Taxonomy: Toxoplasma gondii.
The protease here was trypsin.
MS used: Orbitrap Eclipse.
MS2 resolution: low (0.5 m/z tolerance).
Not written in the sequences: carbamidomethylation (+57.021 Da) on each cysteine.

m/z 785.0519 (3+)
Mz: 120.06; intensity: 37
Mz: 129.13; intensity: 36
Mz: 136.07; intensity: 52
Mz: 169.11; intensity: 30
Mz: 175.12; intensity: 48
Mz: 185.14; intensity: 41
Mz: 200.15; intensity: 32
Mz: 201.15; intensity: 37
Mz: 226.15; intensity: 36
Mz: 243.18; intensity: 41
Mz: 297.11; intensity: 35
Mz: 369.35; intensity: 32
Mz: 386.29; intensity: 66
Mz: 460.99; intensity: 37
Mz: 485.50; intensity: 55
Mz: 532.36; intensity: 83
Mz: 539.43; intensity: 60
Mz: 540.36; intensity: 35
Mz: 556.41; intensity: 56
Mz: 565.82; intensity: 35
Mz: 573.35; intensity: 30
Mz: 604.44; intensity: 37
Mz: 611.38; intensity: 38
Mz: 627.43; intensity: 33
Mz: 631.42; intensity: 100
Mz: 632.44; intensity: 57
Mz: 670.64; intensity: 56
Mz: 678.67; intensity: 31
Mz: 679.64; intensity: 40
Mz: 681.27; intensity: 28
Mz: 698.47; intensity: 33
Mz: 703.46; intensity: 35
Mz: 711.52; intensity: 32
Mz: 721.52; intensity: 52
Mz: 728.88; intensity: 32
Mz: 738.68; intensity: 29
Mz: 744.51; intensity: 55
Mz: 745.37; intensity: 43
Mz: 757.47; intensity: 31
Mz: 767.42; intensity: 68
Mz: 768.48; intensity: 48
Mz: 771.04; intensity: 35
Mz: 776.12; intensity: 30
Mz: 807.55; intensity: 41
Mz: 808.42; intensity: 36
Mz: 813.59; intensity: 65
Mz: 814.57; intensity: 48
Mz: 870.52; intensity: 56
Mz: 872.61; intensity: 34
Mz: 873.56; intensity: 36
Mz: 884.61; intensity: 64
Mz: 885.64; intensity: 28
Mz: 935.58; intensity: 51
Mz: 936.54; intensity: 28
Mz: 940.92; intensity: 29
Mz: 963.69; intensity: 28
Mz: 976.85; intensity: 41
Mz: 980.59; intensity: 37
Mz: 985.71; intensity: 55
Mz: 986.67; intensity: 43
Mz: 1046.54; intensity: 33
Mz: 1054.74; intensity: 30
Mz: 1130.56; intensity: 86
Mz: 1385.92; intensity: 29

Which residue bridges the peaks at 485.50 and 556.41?
The two peaks differ by 70.91; this matches alanine (A), residue mass 71.04.

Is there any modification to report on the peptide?
None.

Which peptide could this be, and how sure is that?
{"QLHDPFLESSSDLADAAAVPNR": 0.99}

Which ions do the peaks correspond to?
Imm-F 120.06, y1 175.12, y3 386.29, y4 485.50, y5 556.41, b5-H2O 573.35, y6 627.43, y7-NH3 681.27, y7 698.47, b6 738.68, b14^2+ 771.04, y8 813.59, y9 884.61, y9 13C 885.64, b8-NH3 963.69, b8 980.59

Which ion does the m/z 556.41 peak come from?
m/z 556.41 = y5; the last 5 residues (AVPNR), charge 1+.

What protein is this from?
Uncharacterized protein (TGME49_288290, S8EWP1), residues 158 to 179.

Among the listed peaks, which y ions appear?
y1, y3, y4, y5, y6, y7, y8 and y9.

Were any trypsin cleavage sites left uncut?
No missed sites.